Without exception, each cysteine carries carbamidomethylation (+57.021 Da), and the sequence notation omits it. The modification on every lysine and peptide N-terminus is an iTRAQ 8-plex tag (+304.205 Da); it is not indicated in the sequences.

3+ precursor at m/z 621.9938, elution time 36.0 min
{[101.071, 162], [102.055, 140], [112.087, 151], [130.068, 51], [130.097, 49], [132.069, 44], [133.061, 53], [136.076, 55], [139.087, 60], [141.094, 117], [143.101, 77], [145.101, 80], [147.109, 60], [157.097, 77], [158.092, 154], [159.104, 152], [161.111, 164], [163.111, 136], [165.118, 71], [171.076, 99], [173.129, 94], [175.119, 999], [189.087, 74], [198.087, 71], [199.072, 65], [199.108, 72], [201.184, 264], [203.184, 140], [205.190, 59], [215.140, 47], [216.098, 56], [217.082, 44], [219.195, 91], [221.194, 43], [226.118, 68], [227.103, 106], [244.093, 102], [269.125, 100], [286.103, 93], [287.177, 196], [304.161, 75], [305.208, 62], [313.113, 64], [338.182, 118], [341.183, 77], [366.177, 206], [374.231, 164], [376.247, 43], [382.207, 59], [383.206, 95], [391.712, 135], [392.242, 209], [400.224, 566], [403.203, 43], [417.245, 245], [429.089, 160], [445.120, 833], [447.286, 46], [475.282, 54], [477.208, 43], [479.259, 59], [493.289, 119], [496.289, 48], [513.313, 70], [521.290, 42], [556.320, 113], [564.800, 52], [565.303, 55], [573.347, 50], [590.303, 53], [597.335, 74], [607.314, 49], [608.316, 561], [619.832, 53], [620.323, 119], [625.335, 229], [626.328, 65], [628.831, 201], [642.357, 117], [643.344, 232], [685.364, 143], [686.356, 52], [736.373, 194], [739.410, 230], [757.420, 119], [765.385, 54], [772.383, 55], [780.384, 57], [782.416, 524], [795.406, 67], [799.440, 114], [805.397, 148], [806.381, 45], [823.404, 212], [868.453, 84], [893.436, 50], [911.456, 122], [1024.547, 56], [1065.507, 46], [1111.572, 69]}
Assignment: STDQSLEPERLER [almost certain, 99%]
Mods: only the fixed ones
Chemical formula: C70[13C]7H130N23[15N]O29
Monoisotopic mass: 1862.9641 Da
Precursor error: -2.4 ppm
Explained intensity: 58%
Bond coverage: 10 of 12
Source protein: Structural maintenance of chromosomes protein 6 (Smc6, D4AB26)
Neutral mass: 1862.960 Da
Order not fixed by the main ion series: L6-E7, P8-E9
Assignments:
- 101.071: imm Q
- 102.055: imm E
- 112.087: imm R-NH3
- 158.092: y1-NH3
- 175.119: y1
- 189.087: int. TD-CO
- 198.087: int. QS-H2O
- 199.072: int. TD-H2O
- 199.108: int. EP-CO
- 216.098: int. QS
- 217.082: int. TD
- 227.103: int. EP
- 244.093: int. DQ
- 287.177: y4(2+)
- 304.161: y2
- 305.208: cleaved tag
- 383.206: int. PER
- 391.712: y6-NH3(2+)
- 392.242: b1
- 400.224: y6(2+)
- 417.245: y3
- 475.282: b2-H2O
- 493.289: b2
- 496.289: int. PERL
- 521.290: y8(2+)
- 556.320: y4-NH3
- 564.800: y9(2+)
- 565.303: y9(2+) isotope
- 573.347: y4
- 590.303: b3-H2O
- 608.316: b3
- 619.832: y10-H2O(2+)
- 620.323: y10-NH3(2+)
- 625.335: int. PERLE
- 626.328: int. PERLE isotope
- 628.831: y10(2+)
- 685.364: y5-NH3
- 686.356: y11(2+)
- 736.373: b4
- 772.383: b11-NH3(2+)
- 782.416: y6-NH3
- 795.406: a5
- 799.440: y6
- 805.397: b5-H2O
- 806.381: b5-NH3
- 823.404: b5
- 911.456: y7-NH3
- 1024.547: y8-NH3
- 1111.572: y9-NH3

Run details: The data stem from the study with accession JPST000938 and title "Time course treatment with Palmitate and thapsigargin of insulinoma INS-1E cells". The sample was obtained from Rattus rattus. Sample conditions: material: INS-1E insulinoma cells; strain: INS-1E. Proteins were cut into peptides with trypsin. Instrument: LTQ Orbitrap Velos (fragmentation by HCD).